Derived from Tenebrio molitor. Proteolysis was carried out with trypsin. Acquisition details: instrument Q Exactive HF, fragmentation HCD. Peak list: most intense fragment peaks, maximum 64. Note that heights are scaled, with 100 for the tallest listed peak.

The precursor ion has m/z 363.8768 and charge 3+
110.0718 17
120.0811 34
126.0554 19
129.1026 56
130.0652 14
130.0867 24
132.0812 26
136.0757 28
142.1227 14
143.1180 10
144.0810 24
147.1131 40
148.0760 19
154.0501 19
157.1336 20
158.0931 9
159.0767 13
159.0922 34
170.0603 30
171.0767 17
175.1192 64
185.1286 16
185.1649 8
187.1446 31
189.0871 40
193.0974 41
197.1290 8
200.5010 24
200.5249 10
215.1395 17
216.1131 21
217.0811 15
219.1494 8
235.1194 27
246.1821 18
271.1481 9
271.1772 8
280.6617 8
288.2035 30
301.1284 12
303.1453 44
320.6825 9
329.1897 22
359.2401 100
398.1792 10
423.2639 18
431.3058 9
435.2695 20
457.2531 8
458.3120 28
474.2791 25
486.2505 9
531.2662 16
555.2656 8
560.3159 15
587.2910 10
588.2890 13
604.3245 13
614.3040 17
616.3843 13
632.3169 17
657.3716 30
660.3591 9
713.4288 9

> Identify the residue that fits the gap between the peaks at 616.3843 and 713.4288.
Subtraction gives 97.0445, which matches the residue mass of proline (P) (97.0528).

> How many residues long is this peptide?
Residue count: 9.

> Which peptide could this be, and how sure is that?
{"(cam)-YRPGTVALR": "85%"}

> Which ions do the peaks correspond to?
136.0757 is imm(Y); 158.0931 is y(1)-NH3; 175.1192 is y(1); 193.0974 is a(1); 271.1772 is y(2)-NH3; 288.2035 is y(2); 359.2401 is y(3); 435.2695 is y(8) 2+; 458.3120 is y(4); 531.2662 is b(4); 604.3245 is a(5); 614.3040 is b(5)-H2O; 616.3843 is y(6); 632.3169 is b(5); 713.4288 is y(7)

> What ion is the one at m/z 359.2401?
At m/z 359.2401: y(3), corresponding to the last 3 residues (ALR), charge 1+.